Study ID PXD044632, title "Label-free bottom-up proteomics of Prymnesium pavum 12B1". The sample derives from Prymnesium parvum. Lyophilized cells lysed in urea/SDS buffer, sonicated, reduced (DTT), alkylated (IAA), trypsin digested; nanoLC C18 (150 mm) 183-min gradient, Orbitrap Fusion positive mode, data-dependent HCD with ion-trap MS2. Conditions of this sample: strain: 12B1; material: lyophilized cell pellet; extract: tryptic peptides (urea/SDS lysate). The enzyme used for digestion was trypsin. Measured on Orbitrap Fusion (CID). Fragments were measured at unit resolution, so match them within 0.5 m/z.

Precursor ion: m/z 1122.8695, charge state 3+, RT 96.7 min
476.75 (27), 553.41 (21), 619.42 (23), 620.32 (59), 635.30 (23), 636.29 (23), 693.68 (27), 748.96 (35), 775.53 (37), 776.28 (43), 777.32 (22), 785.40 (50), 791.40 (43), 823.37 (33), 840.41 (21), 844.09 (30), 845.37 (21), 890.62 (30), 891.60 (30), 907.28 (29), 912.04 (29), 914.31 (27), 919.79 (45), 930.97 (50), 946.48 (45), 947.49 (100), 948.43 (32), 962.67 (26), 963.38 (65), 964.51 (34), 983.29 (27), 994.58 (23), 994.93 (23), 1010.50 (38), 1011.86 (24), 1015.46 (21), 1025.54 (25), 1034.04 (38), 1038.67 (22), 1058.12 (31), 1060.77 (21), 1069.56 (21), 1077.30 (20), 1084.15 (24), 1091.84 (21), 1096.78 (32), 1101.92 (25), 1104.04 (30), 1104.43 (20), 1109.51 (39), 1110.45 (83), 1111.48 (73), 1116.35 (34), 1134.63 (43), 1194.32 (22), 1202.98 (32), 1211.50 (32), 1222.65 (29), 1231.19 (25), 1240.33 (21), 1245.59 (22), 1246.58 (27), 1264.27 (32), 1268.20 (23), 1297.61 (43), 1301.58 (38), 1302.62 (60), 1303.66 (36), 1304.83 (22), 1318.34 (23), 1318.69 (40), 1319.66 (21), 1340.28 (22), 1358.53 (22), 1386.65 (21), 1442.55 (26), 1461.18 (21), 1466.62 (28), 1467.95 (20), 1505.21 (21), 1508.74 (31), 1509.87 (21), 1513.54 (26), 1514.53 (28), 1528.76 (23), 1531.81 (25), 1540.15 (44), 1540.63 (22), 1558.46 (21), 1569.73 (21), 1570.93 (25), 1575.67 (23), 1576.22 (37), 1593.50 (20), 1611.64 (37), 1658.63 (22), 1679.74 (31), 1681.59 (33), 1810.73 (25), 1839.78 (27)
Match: TPGHPEFGWTP[+15.9949]GVESTTGPLGQGIGN[+0.9840]GVGMAAAAK [weak]; or TP[+15.9949]GHPEFGWTPGVESTTGPLGQGIGN[+0.9840]GVGMAAAAK [very weak]; or TPGHPEFGWTPGVESTTGPLGQGIGN[+0.9840]GVGM[+15.9949]AAAAK [very weak]
Too few site-determining ions to place the modification firmly.
Assigned peaks for the first candidate: 947.49: y11; 1110.45: b10; 1111.48: b10 13C; 1302.62: y15; 785.40: y18++; 1540.15: b32++; 1301.58: y28++; 775.53: y9; 1303.66: y15 13C; 823.37: b8; 948.43: y11 13C; 1508.74: b14; 890.62: y10; 1570.93: y18 13C; 1575.67: b33++ or y33-H2O++; 994.93: y22++; 619.42: y7 or b6; 1245.59: y14; 1509.87: b14 13C; 1569.73: y18